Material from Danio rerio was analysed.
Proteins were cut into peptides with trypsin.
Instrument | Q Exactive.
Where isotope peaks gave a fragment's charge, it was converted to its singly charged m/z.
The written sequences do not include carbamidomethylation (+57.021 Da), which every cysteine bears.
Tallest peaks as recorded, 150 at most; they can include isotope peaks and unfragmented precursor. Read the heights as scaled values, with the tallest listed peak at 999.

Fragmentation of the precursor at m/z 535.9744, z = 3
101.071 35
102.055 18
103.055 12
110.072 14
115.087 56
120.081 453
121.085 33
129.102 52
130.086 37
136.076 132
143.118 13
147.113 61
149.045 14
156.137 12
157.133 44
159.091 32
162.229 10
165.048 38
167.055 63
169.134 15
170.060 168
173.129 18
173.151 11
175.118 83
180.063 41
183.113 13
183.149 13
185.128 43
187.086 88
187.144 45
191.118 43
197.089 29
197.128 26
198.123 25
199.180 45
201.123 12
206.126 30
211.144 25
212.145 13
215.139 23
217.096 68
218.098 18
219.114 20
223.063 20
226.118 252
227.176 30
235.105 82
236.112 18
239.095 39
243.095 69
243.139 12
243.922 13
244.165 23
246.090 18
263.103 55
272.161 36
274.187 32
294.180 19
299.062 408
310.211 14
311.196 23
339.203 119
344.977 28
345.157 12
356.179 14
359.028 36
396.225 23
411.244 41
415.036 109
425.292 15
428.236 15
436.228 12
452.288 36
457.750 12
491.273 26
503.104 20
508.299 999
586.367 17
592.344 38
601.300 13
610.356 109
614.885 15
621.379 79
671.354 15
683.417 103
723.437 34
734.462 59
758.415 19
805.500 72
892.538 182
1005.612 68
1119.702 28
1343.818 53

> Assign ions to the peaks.
175.118 = y1 | 274.187 = y2 | 411.244 = y3 | 206.126 = y3++ | 508.299 = y4 | 621.379 = y5 | 311.196 = y5++ | 734.462 = y6 | 805.500 = y7 | 892.538 = y8 | 1005.612 = y9 | 1343.818 = y12 | 263.103 = b2 | 601.300 = b5 | 491.273 = y4-NH3 | 614.885 = y11-H2O++ | 235.105 = a2 | 157.133 = AL-CO internal | 173.129 = LS-CO internal | 183.113 = LS-H2O internal | 183.149 = LP-CO internal | 185.128 = AL internal | 198.123 = PQ-CO internal | 199.180 = LL-CO internal | 201.123 = LS internal | 211.144 = LP internal | 226.118 = PQ internal | 227.176 = LL internal | 272.161 = LSA internal | 339.203 = PQL internal | 452.288 = PQLL internal | 610.356 = PQLLSA internal | 101.071 = imm. Q | 110.072 = imm. H | 120.081 = imm. F | 121.085 = imm. F isotope

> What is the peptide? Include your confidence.
- FDPQLLSALLPHVR - 99%

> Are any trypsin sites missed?
There are none.

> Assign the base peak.
The identity of the m/z 508.299 peak is y4: the last 4 residues (PHVR), charge 1+.